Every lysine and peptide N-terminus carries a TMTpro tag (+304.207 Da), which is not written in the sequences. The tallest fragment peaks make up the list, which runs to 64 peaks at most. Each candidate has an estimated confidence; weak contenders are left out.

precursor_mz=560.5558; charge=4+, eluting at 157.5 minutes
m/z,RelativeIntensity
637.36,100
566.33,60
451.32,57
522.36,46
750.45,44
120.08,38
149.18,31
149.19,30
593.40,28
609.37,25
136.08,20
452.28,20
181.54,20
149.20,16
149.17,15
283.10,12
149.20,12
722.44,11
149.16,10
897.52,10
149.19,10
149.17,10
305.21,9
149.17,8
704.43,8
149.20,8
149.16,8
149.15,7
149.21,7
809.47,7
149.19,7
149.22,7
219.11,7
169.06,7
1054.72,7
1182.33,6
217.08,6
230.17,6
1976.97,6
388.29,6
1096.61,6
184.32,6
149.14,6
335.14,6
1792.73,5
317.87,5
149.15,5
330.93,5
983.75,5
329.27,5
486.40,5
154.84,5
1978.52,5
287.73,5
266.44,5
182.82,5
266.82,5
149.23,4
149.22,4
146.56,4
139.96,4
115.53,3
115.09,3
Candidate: FNALFAQGNYSEAAK (secure, 99%)
Formula: C90[13C]14H157N21[15N]4O29
Theoretical neutral mass: 2238.1930 Da
Backbone bonds with an ion: 11 of 14
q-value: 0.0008
Order taken from the database: A6-Q7, G8-Y10
Peak annotations: b3 637.36; b2 566.33; y1 451.32; y2 522.36; b4 750.45; immonium F 120.08; y3 593.40; a3 609.37; immonium Y 136.08; b1 452.28; y4 722.44; b5 897.52; cleaved tag 305.21; y4-H2O 704.43; y5 809.47; FA internal 219.11; SE internal 217.08; b7 1096.61; GNY internal 335.14

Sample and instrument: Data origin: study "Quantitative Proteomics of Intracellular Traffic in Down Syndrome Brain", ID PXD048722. This one is from Mus musculus. The study asks whether chronic fluoxetine treatment in young adulthood changes the synaptic proteome of the cerebral cortex in the Ts65Dn Down syndrome mouse model compared with euploid littermates. Male trisomic and euploid mice received fluoxetine or water from 28 to 88 days of age (4 per group), and synaptic fractions were compared by multiplexed quantitative proteomics. The digestion used trypsin. Instrument = Orbitrap Fusion.